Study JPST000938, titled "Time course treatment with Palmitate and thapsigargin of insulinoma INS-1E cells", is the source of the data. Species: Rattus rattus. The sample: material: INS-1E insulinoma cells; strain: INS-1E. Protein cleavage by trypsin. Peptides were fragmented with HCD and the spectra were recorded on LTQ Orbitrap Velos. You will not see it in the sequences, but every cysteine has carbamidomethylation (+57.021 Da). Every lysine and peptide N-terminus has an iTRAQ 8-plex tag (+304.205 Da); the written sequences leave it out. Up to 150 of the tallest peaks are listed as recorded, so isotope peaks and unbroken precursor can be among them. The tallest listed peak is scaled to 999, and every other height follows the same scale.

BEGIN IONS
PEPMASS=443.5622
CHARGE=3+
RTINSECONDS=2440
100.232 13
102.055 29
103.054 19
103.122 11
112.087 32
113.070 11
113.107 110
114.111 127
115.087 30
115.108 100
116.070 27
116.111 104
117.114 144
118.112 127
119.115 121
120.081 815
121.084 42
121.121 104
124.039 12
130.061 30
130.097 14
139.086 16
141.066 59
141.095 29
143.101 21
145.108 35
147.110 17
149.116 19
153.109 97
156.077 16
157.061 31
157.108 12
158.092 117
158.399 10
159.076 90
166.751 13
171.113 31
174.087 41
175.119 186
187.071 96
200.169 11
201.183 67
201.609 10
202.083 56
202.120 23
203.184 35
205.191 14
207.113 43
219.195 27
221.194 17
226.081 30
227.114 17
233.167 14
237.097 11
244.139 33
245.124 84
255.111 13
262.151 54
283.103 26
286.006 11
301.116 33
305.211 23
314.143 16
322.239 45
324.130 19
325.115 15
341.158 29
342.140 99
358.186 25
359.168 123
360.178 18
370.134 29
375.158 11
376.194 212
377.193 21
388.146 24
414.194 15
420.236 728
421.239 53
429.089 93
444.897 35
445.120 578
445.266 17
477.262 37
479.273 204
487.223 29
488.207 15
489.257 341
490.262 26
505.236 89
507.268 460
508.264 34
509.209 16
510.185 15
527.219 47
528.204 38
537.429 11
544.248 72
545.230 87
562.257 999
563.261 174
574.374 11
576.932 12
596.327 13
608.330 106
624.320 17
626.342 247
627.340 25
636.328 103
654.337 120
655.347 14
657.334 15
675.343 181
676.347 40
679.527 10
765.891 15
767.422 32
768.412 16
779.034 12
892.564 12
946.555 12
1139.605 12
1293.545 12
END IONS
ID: DSFIGENSR, almost certain, 99%
Chemical formula: C49[13C]7H89N16[15N]O20
Theoretical neutral mass: 1327.6675 Da
Precursor mass error: -2.0 ppm
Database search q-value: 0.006
Ion assignments: 102.055 immonium E | 112.087 immonium R-NH3 | 113.107 tag reporter | 114.111 tag reporter | 115.108 tag reporter | 116.111 tag reporter | 117.114 tag reporter | 118.112 tag reporter | 119.115 tag reporter | 121.121 tag reporter | 157.108 y1-H2O | 158.092 y1-NH3 | 159.076 int(GE-CO) | 171.113 int(IG) | 174.087 int(NS-CO) | 175.119 y1 | 187.071 int(GE) | 202.083 int(NS) | 244.139 y2-H2O | 245.124 y2-NH3 | 262.151 y2 | 283.103 int(GEN-H2O) | 301.116 int(GEN) | 305.211 whole tag | 358.186 y3-H2O | 359.168 y3-NH3 | 376.194 y3 | 377.193 y3 M+1 | 388.146 int(GENS) | 414.194 int(IGEN) | 420.236 b1 | 421.239 b1 M+1 | 479.273 a2 | 487.223 y4-H2O | 488.207 y4-NH3 | 489.257 b2-H2O | 490.262 b2-H2O M+1 | 505.236 y4 | 507.268 b2 | 508.264 b2 M+1 | 544.248 y5-H2O | 545.230 y5-NH3 | 562.257 y5 | 563.261 y5 M+1 | 626.342 a3 | 627.340 a3 M+1 | 636.328 b3-H2O | 654.337 b3 | 655.347 b3 M+1 | 657.334 y6-H2O | 675.343 y6 | 676.347 y6 M+1 | 767.422 b4